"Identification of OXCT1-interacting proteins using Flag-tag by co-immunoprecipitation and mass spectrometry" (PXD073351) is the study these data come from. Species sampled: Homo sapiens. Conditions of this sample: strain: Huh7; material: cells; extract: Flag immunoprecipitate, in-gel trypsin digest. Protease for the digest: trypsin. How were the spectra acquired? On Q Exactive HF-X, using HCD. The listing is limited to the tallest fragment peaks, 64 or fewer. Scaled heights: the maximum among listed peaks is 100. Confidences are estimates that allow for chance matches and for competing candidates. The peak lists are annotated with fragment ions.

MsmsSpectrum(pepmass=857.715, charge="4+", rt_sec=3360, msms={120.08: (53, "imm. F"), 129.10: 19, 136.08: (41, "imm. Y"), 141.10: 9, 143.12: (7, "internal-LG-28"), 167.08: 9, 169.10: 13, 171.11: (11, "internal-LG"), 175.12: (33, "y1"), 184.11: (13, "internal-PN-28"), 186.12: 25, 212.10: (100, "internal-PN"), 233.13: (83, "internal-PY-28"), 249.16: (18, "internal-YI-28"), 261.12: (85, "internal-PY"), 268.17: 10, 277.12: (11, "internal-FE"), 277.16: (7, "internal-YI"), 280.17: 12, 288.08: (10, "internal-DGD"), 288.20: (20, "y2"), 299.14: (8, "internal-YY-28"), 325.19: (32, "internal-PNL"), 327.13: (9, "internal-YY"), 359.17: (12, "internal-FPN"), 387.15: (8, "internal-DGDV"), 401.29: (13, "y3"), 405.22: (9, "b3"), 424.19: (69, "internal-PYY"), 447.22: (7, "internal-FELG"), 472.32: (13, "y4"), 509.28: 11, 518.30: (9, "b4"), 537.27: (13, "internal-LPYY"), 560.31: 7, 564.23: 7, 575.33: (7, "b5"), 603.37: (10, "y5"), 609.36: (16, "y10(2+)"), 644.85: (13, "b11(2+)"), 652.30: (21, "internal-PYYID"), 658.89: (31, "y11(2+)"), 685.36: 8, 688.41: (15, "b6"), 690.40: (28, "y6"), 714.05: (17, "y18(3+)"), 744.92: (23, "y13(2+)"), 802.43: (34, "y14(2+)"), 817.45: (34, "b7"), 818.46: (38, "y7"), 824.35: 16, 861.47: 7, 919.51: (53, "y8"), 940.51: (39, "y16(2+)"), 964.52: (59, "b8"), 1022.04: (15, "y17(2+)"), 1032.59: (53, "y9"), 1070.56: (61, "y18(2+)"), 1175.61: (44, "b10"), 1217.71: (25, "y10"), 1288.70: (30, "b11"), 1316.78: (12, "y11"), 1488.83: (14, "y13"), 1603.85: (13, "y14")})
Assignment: KFELGLEFPNLPYYIDGDVK[+57.0215]LTQSMAIIR, 90%
Matched intensity: 90%
Bond coverage: 23 of 28
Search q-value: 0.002
Source protein: Glutathione S-transferase class-mu 26 kDa isozyme (P08515)
Order taken from the database: K1-E3, P9-N10, Y14-I15, G17-D18